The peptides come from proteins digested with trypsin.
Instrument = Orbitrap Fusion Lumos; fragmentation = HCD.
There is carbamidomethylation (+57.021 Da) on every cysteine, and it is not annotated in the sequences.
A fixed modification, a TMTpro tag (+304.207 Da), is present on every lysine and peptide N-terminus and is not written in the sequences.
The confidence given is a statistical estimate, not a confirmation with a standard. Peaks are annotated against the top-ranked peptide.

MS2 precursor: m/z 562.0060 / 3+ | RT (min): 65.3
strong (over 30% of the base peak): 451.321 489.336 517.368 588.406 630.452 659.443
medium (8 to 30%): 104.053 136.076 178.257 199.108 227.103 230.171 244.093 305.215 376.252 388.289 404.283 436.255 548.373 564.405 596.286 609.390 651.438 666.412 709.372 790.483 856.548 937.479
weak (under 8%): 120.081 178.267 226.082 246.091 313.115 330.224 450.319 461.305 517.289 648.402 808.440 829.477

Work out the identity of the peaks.
451.321 y1 +K
564.405 y2 +L
651.438 y3 +S
376.252 b1 +A
489.336 b2 +L
588.406 b3 +V
659.443 b4 +A
790.483 b5 +M
226.082 internal NE-H2O
244.093 internal NE
246.091 internal MN
104.053 immonium M
305.215 whole tag

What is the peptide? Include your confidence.
ALVAMNESLK
Confidence: firm, 99%

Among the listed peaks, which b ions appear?
b1, b2, b3, b4 and b5.

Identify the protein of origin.
Coiled-coil domain-containing protein 93 (Ccdc93, Q7TQK5), residues 388 to 397.

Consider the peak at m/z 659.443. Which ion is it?
m/z 659.443 is due to b4, that is, the first 4 residues (ALVA), charge 1+.